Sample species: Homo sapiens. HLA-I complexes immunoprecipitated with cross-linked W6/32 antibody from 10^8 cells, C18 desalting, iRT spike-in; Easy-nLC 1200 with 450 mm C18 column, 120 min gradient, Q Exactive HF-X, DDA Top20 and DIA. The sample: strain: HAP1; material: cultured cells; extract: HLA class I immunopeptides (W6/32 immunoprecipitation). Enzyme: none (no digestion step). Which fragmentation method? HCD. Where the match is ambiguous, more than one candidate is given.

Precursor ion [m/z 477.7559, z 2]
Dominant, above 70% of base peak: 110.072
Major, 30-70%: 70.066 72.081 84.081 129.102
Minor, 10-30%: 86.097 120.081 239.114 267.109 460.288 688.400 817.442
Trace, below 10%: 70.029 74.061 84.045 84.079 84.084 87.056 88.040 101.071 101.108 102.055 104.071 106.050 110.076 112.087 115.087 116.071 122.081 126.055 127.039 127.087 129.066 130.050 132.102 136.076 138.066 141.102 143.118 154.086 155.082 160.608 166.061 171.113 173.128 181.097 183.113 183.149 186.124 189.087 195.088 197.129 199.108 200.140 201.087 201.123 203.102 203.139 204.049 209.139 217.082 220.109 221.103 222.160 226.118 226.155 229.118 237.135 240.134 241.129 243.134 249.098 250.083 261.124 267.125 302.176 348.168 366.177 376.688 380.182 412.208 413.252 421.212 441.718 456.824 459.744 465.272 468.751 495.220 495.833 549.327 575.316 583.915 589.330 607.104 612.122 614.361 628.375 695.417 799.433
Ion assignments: 132.102 [y1+] | 203.139 [y2+] | 460.288 [y4+] | 589.330 [y5+] | 688.400 [y6+] | 817.442 [y7+] | 267.109 [b2+] | 366.177 [b3+] | 495.220 [b4+] | 376.688 [b6++] | 412.208 [b7++] | 799.433 [y7-H2O+] | 249.098 [b2-H2O+] | 348.168 [b3-H2O+] | 239.114 [a2+] | 468.751 [precursor-H2O++] | 201.123 [int EV-CO] | 229.118 [int EV] | 72.081 [immonium V] | 74.061 [immonium T] | 84.045 [immonium E-H2O] | 86.097 [immonium L/I] | 102.055 [immonium E] | 110.072 [immonium H] | 112.087 [immonium R-NH3]
Ranking:
1. HEVETRAL | almost certain
Mods: none | Elemental formula: C40H67N13O14 | Theoretical neutral mass: 953.4930 Da | Error: +4.4 ppm | Source protein: Centrosome-associated protein CEP250 (CEP250, Q9BV73) | Protein positions: 1917-1924 | Taxon: Homo sapiens | Stretches of unproven order: T5-R6